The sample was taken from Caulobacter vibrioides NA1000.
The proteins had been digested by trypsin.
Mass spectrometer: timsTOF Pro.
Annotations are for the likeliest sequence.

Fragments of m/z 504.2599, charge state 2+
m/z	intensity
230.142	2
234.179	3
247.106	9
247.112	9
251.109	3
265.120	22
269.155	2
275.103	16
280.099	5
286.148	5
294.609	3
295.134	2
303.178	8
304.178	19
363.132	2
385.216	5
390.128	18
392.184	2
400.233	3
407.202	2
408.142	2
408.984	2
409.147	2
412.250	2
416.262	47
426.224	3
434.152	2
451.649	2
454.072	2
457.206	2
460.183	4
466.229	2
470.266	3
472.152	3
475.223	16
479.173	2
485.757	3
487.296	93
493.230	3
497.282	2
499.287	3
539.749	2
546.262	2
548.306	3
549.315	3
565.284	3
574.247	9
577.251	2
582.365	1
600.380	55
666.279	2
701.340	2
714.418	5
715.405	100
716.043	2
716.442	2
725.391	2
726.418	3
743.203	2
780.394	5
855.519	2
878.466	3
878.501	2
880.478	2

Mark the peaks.
- y3, 303.178
- y4, 416.262
- y5, 487.296
- y6, 600.380
- y7, 715.405
- y8, 878.466
- b3, 408.142
- y3-NH3, 286.148
- y5-NH3, 470.266
- b2-H2O, 275.103
- b3-H2O, 390.128
- b5-H2O, 574.247
- a2, 265.120

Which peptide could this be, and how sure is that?
- EYN(+0.98)LALGAR	almost certain, 99%

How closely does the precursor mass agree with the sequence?
The error is -3.1 ppm relative to the theoretical m/z of 504.2615.

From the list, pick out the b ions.
b3.

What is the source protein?
Peptidoglycan-associated lipoprotein (pal, A0A0H3CC28), residues 126 to 134.